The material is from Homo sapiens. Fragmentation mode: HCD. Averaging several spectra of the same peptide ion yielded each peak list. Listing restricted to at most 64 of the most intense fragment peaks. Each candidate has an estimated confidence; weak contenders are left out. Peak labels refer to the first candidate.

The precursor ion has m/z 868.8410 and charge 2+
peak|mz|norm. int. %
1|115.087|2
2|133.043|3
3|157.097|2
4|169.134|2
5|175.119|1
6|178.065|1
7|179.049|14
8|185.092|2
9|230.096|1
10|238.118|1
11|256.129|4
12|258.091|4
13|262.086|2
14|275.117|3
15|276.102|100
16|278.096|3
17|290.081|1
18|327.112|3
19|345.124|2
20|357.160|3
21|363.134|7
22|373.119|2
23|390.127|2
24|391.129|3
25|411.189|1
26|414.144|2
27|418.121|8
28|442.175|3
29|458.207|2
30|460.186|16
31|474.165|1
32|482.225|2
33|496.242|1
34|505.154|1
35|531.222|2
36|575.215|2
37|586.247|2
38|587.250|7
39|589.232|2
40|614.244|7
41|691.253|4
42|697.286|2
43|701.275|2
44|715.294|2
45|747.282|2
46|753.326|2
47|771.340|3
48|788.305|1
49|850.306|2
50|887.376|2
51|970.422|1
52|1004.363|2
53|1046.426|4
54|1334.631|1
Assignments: 179.049 = y(1)+ +C(+57.02) | 276.102 = y(2)+ +P | 363.134 = y(3)+ +S | 460.186 = y(4)+ +P | 589.232 = y(5)+ +E | 850.306 = y(7)+ +TC(+57.02) | 1046.426 = y(9)+ +PV | 531.222 = b(5)+ | 691.253 = b(6)+ +C(+57.02) | 788.305 = b(7)+ +P | 887.376 = b(8)+ +V | 258.091 = y(2)-H2O+ | 345.124 = y(3)-H2O+ | 442.175 = y(4)-H2O+ | 256.129 = b(3)-H2O+ | 157.097 = int. SP-CO | 185.092 = int. SP | 262.086 = int. TC(+57.02) | 290.081 = int. C(+57.02)E | 357.160 = int. C(+57.02)PV | 373.119 = int. TC(+57.02)E-H2O | 391.129 = int. TC(+57.02)E | 411.189 = int. EPSP | 418.121 = int. PC(+57.02)C(+57.02) | 458.207 = int. C(+57.02)PVT | 474.165 = int. C(+57.02)EPS | 505.154 = int. SPC(+57.02)C(+57.02) | 587.250 = int. PVTC(+57.02)E | 614.244 = int. PC(+57.02)C(+57.02)PV | 715.294 = int. PC(+57.02)C(+57.02)PVT | 133.043 = imm. C(cam)
Sequence: VSSPC(+57.02)C(+57.02)PVTC(+57.02)EPSPC(+57.02) (0.99)
Mods: carbamidomethylation on C5, carbamidomethylation on C6, carbamidomethylation on C10 and carbamidomethylation on C15 | Calculated mass: 1735.6674 Da | Bonds covered: 9 of 14 | Residues the ladder does not order: V1-C5, T9-C10